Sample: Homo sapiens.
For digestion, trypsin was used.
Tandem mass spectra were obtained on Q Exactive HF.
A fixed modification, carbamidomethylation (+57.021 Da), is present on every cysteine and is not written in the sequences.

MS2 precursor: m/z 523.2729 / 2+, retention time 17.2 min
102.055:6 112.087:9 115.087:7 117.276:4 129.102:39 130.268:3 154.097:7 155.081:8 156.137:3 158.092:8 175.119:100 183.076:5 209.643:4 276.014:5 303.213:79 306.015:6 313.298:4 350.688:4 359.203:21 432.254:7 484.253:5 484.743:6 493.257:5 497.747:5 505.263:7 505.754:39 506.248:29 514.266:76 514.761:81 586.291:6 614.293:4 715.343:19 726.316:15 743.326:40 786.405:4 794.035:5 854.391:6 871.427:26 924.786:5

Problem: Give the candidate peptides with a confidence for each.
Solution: QAEREEKR
Assignment confidence: 90%

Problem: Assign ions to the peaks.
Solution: 175.119 is y1 | 303.213 is y2 | 432.254 is y3 | 359.203 is y5(2+) | 614.293 is b5 | 743.326 is b6 | 871.427 is b7 | 158.092 is y1-17 | 350.688 is y5-17(2+) | 183.076 is b2-17 | 726.316 is b6-17 | 854.391 is b7-17 | 586.291 is a5 | 514.266 is precursor-18(2+) | 514.761 is precursor-17(2+) | 102.055 is immonium E | 112.087 is immonium R-17